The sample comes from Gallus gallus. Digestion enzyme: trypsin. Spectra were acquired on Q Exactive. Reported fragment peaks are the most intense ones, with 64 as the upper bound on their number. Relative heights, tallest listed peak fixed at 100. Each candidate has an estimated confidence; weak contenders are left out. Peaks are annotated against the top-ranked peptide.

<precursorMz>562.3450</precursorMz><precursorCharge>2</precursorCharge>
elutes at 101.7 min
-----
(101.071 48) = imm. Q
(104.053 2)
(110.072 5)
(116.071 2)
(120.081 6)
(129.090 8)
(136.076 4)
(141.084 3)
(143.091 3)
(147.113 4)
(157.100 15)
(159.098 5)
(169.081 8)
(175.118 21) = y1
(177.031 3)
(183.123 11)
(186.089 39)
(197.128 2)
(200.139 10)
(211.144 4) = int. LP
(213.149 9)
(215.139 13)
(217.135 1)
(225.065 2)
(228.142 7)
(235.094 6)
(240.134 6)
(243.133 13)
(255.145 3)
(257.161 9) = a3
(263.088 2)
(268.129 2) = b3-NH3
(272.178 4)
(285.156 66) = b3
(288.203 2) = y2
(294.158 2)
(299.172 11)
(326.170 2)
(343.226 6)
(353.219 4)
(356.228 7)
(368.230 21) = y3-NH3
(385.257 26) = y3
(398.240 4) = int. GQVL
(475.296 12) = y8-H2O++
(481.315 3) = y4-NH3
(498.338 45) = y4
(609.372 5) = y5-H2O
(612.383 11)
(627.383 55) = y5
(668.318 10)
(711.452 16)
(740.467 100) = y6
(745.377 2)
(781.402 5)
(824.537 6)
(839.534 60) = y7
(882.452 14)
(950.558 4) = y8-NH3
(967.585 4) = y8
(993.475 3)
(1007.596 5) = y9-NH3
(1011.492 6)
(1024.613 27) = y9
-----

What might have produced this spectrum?
VGQVLELPLR (99%)
Further peaks fit a co-eluting peptide: IETITNMFR/2 at m/z 562.79, with b2 243.13, y5 668.32, y6 781.40, y7 882.45, y8 1011.49